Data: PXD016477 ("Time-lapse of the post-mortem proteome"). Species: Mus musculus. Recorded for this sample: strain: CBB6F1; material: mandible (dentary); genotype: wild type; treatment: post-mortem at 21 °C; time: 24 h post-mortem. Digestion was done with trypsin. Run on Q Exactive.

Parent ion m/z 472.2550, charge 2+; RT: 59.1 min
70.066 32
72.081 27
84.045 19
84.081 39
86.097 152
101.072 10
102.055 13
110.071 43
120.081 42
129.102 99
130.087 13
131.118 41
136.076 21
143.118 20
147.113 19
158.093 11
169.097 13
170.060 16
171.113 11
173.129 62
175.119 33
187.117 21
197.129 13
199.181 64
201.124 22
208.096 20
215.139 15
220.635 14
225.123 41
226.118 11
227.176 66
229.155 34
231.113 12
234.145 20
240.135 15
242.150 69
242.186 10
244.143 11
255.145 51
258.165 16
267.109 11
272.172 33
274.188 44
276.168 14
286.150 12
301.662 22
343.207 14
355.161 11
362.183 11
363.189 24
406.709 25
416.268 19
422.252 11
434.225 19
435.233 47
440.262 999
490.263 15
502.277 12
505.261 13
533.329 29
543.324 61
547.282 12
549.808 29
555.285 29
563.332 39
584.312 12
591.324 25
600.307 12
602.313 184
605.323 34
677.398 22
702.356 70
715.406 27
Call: LQFDPAPR
Reliability: high
PTMs: none | Elemental formula: C43H66N12O12 | Calculated mass: 942.4923 Da | Precursor mass error: +3.3 ppm | Intensity explained: 52% | Bonds covered: 6 of 7 | Neutral mass: 942.495 Da | Termini: one end was not made by the enzyme | Order not fixed by the main ion series: L1-Q2
Annotated peaks: 440.26 (y4); 86.10 (imm L/I); 702.36 (y6); 242.15 (b2); 255.15 (y2-NH3); 120.08 (imm F); 225.12 (b2-NH3); 175.12 (y1); 272.17 (y2); 70.07 (imm P); 555.29 (y5); 406.71 (y7-H2O²⁺); 84.05 (imm Q-NH3); 343.21 (y3); 220.64 (y4²⁺); 169.10 (internal PA); 158.09 (y1-NH3); 422.25 (y4-H2O); 101.07 (imm Q)